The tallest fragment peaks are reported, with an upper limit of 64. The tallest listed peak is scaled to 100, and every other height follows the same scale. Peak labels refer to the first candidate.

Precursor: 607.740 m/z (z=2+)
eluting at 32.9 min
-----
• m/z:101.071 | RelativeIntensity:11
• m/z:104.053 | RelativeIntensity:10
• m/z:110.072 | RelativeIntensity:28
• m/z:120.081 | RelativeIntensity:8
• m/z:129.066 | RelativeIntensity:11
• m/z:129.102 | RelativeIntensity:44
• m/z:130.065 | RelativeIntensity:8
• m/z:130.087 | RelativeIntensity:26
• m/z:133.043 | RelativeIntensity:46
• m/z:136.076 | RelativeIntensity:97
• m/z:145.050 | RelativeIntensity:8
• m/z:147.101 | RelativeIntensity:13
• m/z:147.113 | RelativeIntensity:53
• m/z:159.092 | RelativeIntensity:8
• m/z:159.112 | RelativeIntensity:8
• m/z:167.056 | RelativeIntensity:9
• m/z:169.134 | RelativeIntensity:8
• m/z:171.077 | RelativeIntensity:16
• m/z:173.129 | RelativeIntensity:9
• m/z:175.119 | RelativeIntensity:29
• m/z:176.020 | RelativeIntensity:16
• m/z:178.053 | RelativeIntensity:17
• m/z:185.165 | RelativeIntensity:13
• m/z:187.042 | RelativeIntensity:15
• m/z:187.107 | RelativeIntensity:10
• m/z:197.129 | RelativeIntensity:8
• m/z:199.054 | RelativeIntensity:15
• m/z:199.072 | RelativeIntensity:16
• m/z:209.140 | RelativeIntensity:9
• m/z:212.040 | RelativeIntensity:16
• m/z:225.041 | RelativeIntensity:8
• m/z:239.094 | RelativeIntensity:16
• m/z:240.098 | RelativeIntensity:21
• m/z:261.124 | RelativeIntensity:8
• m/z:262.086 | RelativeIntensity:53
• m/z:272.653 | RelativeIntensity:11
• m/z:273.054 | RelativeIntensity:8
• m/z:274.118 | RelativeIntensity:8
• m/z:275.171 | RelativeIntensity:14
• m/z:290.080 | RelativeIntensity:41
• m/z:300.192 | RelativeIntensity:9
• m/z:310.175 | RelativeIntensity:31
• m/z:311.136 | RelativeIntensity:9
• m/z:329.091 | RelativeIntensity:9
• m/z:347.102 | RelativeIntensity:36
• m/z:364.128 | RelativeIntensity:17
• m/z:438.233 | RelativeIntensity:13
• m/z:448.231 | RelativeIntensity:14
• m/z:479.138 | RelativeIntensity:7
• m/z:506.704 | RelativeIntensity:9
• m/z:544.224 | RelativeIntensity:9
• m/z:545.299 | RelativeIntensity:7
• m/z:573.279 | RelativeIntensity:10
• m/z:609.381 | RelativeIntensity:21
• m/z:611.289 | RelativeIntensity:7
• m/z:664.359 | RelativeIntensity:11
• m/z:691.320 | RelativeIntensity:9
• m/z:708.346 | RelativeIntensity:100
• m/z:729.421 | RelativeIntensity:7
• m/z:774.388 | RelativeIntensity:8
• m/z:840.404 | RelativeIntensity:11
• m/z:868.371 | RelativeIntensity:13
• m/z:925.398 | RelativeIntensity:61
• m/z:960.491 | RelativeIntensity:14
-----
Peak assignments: 133.04 [a1], 136.08 [Imm-Y], 159.09 [Imm-W], 175.12 [y1], 261.12 [int. PY], 262.09 [a2], 274.12 [int. SW], 290.08 [b2], 329.09 [b3-18], 347.10 [b3], 448.23 [y3], 611.29 [y4], 691.32 [y5-17], 708.35 [y5], 868.37 [y6], 925.40 [y7]
Suggested sequence: C[Carbamidomethyl]EGC[Carbamidomethyl]PYSWR
Posterior probability: 0.99
Modified residues: carbamidomethylation on C1 and carbamidomethylation on C4 | Formula: C51H71N15O16S2 | Calculated monoisotopic mass: 1213.4645 Da | Matched intensity: 44% | Backbone bonds with an ion: 6 of 8 | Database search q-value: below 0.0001 | Protein: Flagellar associated protein (CHLRE_02g077800v5, A0A2K3E0C1) | Taxon: Chlamydomonas reinhardtii | Neutral mass: 1213.465 Da | Order not fixed by the main ion series: C1-E2, S7-W8

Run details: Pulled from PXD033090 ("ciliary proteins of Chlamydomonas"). Sample species: Chlamydomonas reinhardtii. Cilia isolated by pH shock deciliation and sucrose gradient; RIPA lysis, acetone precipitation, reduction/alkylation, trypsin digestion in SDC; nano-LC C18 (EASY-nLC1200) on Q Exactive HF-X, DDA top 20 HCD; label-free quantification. For digestion, trypsin was used. Ion dissociation was performed by HCD.